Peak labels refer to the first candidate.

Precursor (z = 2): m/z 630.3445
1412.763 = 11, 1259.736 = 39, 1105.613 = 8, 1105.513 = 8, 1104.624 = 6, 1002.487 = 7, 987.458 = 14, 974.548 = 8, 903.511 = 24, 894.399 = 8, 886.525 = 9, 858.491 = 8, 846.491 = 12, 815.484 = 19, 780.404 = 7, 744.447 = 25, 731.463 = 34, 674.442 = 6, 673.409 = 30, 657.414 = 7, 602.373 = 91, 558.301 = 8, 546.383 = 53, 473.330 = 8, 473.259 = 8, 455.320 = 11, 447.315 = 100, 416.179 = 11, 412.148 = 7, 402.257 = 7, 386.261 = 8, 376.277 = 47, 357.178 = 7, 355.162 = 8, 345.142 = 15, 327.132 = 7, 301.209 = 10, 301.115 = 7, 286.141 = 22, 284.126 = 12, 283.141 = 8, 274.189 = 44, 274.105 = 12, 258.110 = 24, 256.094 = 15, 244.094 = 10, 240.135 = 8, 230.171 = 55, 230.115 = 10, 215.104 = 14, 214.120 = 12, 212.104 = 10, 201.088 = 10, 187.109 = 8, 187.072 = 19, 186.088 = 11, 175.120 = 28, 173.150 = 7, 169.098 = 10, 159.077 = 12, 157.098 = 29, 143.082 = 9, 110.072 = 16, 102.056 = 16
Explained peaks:
ion	m/z
y2+	447.315
intact tag	230.171
y3+	546.383
y1+	376.277
y5+	731.463
b2+	157.098
internal GEA	258.110
y7+	903.511
b3+	286.141
imm E	102.056
y6+	846.491
internal AGD	244.094
y8+	974.548
internal DGQ	301.115
y4-NH3+	657.414
b4+	357.178
y4+	674.442
Proposed sequence: VGEAGDGQVAK[TMT6plex] (near certain)
Chemical formula: C50[13C]4H91N14[15N]O19 | Monoisotopic mass: 1258.6720 Da | Mass error: +1.9 ppm | Bonds covered: 9 of 10 | Neutral mass: 1258.674 Da | Stretches of unproven order: V1-G2

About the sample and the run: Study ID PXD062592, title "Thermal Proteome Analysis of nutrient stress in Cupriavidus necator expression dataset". Sampled organism(s): Cupriavidus necator H16. Experimental condition: strain: H16; material: cells. The digestion used trypsin. Acquisition was done on Q Exactive. Charge deconvolution was applied to those fragments whose charge was readable.